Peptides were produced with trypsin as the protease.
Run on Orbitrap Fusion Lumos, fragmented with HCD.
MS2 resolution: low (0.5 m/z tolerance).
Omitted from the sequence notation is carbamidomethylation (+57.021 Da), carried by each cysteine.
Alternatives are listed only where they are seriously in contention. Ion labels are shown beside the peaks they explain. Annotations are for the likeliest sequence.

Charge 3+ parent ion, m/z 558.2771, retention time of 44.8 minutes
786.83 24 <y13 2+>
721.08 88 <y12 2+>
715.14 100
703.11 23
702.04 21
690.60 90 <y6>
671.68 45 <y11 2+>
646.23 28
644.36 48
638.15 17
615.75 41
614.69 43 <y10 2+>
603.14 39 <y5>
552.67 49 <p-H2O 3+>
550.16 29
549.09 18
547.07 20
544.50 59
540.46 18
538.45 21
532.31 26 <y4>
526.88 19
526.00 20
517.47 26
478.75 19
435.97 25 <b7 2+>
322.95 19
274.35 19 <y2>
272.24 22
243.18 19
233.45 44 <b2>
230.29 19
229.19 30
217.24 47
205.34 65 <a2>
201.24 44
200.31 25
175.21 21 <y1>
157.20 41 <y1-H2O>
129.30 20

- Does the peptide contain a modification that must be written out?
  No modification to report.

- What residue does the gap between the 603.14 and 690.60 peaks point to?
  Here the gap is 87.46, a match for serine (S) with its residue mass of 87.03.

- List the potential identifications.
  TMVLHCQLSAEEVR [99%]

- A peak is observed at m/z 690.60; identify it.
  Peak at m/z 690.60, assigned y6: the last 6 residues (SAEEVR), charge 1+.

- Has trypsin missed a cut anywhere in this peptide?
  Zero.

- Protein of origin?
  Phospholipid transfer protein C2CD2L (C2cd2l, Q80X80, Mus musculus), residues 149 to 162; number of other genes with the same peptide: 1.

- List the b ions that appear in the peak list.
  b2 and b7.